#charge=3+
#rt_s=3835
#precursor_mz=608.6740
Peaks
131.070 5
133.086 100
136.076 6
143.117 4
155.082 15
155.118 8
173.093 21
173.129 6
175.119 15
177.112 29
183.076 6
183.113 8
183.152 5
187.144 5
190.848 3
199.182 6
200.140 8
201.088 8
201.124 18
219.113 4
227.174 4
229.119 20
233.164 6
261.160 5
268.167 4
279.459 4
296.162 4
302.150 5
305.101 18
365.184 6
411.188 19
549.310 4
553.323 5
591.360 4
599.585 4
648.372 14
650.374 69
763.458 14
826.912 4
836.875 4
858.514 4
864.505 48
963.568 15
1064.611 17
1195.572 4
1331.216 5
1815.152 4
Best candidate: EALDLFATVTLPQHIR - almost certain
Calculated mass: 1822.9941 Da; Precursor mass error: +3.3 ppm; Taxon: Sordaria macrospora
Peak annotations: [(650.374, "y5"), (864.505, "y7"), (173.093, "a2"), (229.119, "int. LD"), (411.188, "b4-H2O"), (201.124, "int. TV"), (1064.611, "y9"), (175.119, "y1"), (963.568, "y8"), (763.458, "y6"), (201.088, "b2"), (183.113, "int. TV-H2O"), (233.164, "int. LF-CO"), (173.129, "int. TV-CO"), (183.076, "b2-H2O"), (553.323, "y4"), (261.160, "int. LF"), (219.113, "int. FA"), (296.162, "b3-H2O")]

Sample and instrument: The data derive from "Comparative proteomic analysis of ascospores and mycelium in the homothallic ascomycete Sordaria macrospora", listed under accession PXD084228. This sample is of Sordaria macrospora origin. Recorded for this sample: genotype: wild type; medium: SWG medium. Cleaved with trypsin. Mass spectrometer: Q Exactive HF. Fragmentation method: HCD.